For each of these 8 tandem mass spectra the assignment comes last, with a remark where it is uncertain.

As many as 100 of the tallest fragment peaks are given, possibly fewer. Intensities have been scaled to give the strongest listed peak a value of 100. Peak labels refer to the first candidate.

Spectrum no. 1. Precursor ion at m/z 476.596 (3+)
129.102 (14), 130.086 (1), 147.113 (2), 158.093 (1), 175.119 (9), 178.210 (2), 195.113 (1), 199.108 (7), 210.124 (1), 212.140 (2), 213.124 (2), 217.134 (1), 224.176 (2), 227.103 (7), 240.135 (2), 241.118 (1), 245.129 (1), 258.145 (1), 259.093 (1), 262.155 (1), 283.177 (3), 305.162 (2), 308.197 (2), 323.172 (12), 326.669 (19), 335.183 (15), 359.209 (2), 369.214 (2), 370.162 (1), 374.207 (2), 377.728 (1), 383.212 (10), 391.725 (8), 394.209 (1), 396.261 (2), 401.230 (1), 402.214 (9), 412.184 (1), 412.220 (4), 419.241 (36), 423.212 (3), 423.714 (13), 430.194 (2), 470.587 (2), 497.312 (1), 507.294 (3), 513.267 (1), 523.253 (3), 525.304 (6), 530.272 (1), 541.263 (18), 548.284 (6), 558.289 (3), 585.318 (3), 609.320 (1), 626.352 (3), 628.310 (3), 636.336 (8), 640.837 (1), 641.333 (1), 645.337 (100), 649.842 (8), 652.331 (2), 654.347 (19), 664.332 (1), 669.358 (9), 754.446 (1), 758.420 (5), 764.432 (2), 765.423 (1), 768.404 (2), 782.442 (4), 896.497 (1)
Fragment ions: nothing assigned
Peptide: not identified

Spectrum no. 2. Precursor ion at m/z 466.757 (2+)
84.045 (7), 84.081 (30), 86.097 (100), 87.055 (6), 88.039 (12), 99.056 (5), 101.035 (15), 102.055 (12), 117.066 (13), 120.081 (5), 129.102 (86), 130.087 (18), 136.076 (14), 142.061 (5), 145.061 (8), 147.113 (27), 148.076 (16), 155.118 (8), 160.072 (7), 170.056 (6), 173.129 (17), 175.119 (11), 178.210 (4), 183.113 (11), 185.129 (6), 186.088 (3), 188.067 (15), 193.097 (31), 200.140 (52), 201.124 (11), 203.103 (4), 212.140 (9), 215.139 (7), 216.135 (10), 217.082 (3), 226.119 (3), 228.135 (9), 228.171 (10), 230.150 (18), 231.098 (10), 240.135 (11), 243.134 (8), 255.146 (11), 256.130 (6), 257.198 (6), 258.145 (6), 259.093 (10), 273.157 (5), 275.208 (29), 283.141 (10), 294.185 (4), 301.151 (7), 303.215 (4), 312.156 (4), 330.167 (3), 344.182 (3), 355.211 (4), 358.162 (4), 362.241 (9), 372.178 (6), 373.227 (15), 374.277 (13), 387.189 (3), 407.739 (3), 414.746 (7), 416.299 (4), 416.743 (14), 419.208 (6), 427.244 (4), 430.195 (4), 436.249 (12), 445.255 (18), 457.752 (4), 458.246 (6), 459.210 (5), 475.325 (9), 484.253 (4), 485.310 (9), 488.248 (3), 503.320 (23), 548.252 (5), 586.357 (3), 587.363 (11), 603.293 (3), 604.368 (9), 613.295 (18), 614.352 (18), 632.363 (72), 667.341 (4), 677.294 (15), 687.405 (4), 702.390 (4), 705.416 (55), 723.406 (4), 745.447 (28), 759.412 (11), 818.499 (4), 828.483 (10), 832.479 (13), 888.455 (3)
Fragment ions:
ion	m/z
y1 +K	147.113
y2 +K	275.208
y3 +V	374.277
y4 +E	503.320
y5 +E	632.363
y6 +L	745.447
y6++	373.227
y7 +S	832.479
y7++	416.743
y1-H2O	129.102
y1-NH3	130.087
y2-H2O	257.198
y4-H2O	485.310
y5-H2O	614.352
y7-H2O++	407.739
internal-SLE-H2O	312.156
internal-SLE	330.167
internal-EEV	358.162
internal-LEE	372.178
internal-SLEE	459.210
E-H2O immonium	84.045
K-NH3 immonium	84.081
L/I immonium	86.097
E immonium	102.055
Peptide: (+42.01)-GSLEEVKK isolated at M+1
Probability: 0.90
Not ruled out: nothing close

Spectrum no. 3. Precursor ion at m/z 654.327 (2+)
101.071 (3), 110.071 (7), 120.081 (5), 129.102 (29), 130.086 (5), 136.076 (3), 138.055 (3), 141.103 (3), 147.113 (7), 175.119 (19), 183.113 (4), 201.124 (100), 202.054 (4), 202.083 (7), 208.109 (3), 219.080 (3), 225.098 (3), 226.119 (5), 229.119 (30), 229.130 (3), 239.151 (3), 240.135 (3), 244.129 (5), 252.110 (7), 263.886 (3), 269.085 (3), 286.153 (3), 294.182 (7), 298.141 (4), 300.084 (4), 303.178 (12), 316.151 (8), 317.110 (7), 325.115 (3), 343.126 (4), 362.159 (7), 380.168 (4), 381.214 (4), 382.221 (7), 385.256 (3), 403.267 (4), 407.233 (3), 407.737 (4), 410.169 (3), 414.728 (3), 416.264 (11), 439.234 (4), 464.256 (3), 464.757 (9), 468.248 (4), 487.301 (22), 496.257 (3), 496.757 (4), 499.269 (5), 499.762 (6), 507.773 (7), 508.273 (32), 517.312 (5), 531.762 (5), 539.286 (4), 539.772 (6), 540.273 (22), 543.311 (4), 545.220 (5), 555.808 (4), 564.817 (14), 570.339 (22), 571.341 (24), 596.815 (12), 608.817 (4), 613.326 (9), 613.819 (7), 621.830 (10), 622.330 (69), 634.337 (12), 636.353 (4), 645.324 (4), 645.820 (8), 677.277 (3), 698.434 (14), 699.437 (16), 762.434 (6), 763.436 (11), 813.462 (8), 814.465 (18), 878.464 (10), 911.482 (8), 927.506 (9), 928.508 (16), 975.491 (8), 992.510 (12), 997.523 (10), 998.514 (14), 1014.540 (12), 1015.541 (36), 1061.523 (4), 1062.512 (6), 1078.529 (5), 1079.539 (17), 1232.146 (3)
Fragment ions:
ion	m/z
y1 +R	175.119
y2 +Q	303.178
y3 +L	416.264
y4 +A	487.301
y5 +M(+15.99)	634.337
y6 +K	762.434
y7++ +D	439.234
y8++ +N	496.257
y9 +S	1078.529
y9++	539.772
b2 +DL	229.119
b3 +S	316.151
b5 +ND	545.220
y2-NH3	286.153
y5-CH4SO	570.339
y6-CH4SO	698.434
y7-CH4SO	813.462
y7-CH4SO++	407.233
y8-CH4SO	927.506
y8-CH4SO++	464.256
y9-CH4SO	1014.540
y9-CH4SO++	507.773
b3-H2O	298.141
a2	201.124
precursor-CH4SO++	621.830
internal-SND	317.110
Q immonium	101.071
y7-CH4SO++ iso1	407.737
y8-CH4SO++ iso1	464.757
y8++ iso1	496.757
y9-CH4SO++ iso1	508.273
y9++ iso1	540.273
y5-CH4SO iso1	571.341
precursor-CH4SO++ iso1	622.330
y6-CH4SO iso1	699.437
y6 iso1	763.436
y7-CH4SO iso1	814.465
y8-CH4SO iso1	928.508
y9-CH4SO iso1	1015.541
y9 iso1	1079.539
Peptide: DLSNDKM(+15.99)ALQR isolated at M+1
Probability: 0.99
Not ruled out: nothing close

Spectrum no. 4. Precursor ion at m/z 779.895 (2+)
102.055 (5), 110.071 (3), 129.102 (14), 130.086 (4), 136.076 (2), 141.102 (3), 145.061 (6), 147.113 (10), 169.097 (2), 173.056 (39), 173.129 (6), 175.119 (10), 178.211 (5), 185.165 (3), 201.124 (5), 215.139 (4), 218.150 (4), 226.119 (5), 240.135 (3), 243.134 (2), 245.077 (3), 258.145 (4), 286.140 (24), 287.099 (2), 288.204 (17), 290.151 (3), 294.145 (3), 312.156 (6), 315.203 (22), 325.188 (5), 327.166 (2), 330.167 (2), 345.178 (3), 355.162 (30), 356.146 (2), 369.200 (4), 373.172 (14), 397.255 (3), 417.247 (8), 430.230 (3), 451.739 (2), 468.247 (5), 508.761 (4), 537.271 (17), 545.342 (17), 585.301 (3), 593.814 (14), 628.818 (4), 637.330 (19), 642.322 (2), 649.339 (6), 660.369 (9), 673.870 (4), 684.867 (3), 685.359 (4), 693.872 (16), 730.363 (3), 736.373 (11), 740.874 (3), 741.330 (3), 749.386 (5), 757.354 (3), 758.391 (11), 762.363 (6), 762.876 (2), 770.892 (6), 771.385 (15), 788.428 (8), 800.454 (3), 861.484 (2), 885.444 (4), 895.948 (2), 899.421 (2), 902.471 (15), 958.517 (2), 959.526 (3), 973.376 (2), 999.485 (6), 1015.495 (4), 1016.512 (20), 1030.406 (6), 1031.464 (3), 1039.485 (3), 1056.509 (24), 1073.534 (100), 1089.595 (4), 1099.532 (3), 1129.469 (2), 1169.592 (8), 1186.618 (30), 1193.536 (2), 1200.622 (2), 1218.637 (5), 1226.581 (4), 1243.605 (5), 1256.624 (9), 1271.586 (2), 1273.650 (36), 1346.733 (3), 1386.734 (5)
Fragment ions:
ion	m/z
y1 +R	175.119
y2 +L	288.204
y3 +E	417.247
y4 +K	545.342
y5 +D	660.369
y6 +Q	788.428
y7 +N	902.471
y7++	451.739
y8 +N	1016.512
y8++	508.761
y9 +G	1073.534
y9++	537.271
y10 +L	1186.618
y10++	593.814
y11 +S	1273.650
y11++	637.330
y12 +L	1386.734
y12++	693.872
y7-NH3	885.444
y8-NH3	999.485
y9-NH3	1056.509
y10-NH3	1169.592
y10-NH3++	585.301
y11-NH3	1256.624
y11-NH3++	628.818
y12-H2O++	684.867
y12-NH3++	685.359
precursor-NH3++	770.892
internal-LS-CO	173.129
internal-LS	201.124
internal-EL-CO	215.139
internal-KE-H2O	240.135
internal-EL	243.134
internal-KE	258.145
internal-DKE-H2O	355.162
internal-DKE	373.172
E immonium	102.055
precursor-NH3++ iso1	771.385
Peptide: (+42.01)-ELSLGNNQDKELR isolated at M+1
Probability: 0.90
Not ruled out: nothing close

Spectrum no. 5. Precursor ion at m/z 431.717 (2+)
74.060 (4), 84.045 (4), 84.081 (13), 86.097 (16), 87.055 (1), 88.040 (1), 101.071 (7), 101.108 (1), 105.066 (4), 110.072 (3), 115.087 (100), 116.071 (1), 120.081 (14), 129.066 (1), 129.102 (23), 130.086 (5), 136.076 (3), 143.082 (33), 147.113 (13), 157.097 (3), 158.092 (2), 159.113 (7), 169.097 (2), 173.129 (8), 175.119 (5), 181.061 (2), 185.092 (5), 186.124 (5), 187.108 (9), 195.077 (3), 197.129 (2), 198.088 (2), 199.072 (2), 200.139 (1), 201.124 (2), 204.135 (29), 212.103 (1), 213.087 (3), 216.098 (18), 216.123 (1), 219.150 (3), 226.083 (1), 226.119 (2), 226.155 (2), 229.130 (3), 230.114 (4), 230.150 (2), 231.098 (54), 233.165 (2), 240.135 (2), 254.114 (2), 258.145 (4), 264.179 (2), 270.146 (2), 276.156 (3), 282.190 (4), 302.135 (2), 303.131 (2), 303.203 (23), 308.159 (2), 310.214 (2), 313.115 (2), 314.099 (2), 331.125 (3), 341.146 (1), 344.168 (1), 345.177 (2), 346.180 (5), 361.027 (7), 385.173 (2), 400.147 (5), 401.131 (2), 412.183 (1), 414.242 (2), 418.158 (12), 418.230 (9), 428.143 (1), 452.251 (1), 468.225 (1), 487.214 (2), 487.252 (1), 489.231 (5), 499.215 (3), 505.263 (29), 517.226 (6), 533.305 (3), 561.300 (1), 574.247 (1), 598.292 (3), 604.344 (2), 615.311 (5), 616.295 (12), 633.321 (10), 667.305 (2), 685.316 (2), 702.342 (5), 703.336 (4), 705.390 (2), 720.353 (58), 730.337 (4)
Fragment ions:
ion	m/z
y1 +K	147.113
y2 +G	204.135
y3 +V	303.203
y4 +D	418.230
y5 +S	505.263
y6 +Q	633.321
y7 +S	720.353
y1-H2O	129.102
y1-NH3	130.086
y2-H2O	186.124
y2-NH3	187.108
y5-H2O	487.252
y6-H2O	615.311
y6-NH3	616.295
y6-H2O++	308.159
y7-H2O	702.342
a2	201.124
internal-SDV	302.135
internal-SQS	303.131
internal-QSD-H2O	313.115
internal-QSD	331.125
internal-SQSD	418.158
Q-NH3 immonium	84.045
K-NH3 immonium	84.081
D immonium	88.040
Q immonium	101.071
K immonium	101.108
y7-H2O iso1	703.336
Peptide: (+42.01)-VSQSDVGK isolated at M+1
Probability: 0.90
Not ruled out: nothing close

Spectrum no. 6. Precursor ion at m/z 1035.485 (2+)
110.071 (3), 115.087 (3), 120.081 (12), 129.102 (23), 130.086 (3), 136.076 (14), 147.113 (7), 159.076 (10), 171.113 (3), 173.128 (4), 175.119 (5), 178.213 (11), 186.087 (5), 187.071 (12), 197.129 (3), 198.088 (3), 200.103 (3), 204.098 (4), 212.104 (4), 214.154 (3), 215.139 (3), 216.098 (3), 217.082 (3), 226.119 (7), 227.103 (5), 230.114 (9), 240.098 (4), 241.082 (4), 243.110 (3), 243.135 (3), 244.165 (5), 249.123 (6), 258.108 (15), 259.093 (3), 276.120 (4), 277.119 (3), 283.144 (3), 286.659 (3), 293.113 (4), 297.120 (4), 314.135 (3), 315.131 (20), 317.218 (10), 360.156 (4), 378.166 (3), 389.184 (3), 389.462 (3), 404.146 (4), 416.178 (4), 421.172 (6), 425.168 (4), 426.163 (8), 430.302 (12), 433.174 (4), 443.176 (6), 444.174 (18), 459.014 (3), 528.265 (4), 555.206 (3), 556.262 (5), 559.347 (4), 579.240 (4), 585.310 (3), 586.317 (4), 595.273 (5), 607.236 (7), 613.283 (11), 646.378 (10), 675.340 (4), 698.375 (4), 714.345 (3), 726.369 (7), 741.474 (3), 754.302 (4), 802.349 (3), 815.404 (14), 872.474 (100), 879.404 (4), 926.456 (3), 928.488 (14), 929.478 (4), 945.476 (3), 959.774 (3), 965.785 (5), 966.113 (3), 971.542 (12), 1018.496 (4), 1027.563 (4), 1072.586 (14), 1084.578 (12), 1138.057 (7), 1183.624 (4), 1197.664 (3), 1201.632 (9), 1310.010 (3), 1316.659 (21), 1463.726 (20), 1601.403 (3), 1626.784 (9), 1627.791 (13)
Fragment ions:
ion	m/z
y1 +K	147.113
y3 +GI	317.218
y4 +L	430.302
y5 +E	559.347
y6 +S	646.378
y8 +PE	872.474
y9 +V	971.542
y10 +T	1072.586
y11 +E	1201.632
y12 +D	1316.659
y13 +F	1463.726
y14 +Y	1626.784
b2 +N(+0.98)A	187.071
b3 +Q	315.131
b4 +E	444.174
b5 +Y	607.236
b6 +F	754.302
y1-H2O	129.102
y1-NH3	130.086
y11-H2O	1183.624
b3-H2O	297.120
b4-H2O	426.163
a2	159.076
a4	416.178
a5	579.240
internal-LG	171.113
internal-VP	197.129
internal-AQ	200.103
internal-EL-CO	215.139
internal-ES	217.082
internal-PE	227.103
internal-QE-CO	230.114
internal-QE-H2O	240.098
internal-EL	243.135
internal-QE	258.108
internal-EY	293.113
internal-PES	314.135
internal-QEY	421.172
internal-PESE	443.176
internal-EYFD	555.206
internal-PESEL	556.262
internal-PESELG	613.283
F immonium	120.081
Y immonium	136.076
y14 iso1	1627.791
Peptide: N(+0.98)AQEYFDETVPESELGIK
Probability: 0.95
Not ruled out: nothing close

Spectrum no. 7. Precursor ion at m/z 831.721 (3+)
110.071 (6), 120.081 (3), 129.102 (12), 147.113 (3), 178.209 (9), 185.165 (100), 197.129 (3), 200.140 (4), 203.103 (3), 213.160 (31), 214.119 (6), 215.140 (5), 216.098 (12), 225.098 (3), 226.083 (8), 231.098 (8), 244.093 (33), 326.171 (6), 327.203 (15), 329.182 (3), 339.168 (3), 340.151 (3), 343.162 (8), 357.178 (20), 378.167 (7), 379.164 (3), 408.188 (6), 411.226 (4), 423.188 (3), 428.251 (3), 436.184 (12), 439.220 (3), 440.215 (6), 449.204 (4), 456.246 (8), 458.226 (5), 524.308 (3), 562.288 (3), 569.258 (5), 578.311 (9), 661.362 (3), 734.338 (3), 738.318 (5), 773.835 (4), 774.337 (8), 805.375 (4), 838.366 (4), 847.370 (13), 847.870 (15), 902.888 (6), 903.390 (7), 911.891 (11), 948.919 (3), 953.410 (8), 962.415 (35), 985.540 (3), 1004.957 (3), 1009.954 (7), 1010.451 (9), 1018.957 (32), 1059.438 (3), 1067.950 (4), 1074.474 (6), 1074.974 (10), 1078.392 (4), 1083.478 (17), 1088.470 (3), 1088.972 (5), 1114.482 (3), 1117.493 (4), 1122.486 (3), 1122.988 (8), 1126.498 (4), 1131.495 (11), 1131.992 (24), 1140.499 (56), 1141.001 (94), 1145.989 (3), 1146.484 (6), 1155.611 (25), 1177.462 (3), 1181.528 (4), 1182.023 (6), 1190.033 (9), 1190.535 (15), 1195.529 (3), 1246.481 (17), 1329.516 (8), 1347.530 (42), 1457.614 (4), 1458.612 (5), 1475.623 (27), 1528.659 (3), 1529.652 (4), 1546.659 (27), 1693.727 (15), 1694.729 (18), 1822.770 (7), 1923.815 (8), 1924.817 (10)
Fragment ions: nothing assigned
Peptide: no reliable match

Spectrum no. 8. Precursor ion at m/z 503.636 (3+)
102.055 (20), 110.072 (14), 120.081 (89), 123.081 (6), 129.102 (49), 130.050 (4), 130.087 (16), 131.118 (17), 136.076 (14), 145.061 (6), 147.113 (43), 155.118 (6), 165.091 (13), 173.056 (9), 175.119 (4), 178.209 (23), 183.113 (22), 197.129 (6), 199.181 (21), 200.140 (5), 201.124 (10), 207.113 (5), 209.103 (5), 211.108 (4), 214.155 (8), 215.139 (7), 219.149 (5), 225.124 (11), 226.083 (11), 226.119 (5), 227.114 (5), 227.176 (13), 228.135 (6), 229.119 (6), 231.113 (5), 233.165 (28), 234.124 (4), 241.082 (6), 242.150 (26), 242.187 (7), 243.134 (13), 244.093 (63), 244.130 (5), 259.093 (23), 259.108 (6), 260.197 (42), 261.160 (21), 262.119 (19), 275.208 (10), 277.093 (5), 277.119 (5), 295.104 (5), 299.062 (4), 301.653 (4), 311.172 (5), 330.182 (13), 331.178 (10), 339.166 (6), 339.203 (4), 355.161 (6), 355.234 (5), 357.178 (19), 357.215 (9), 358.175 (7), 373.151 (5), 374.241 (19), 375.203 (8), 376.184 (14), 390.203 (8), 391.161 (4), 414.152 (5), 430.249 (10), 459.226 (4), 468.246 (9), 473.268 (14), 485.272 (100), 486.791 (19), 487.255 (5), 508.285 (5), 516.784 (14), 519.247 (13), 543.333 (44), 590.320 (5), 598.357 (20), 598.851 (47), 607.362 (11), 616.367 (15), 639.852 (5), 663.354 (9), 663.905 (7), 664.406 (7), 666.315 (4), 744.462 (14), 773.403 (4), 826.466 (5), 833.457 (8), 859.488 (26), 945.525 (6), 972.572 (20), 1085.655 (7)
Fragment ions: nothing assigned
Peptide: no peptide assigned

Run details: Organism of origin: Borreliella burgdorferi.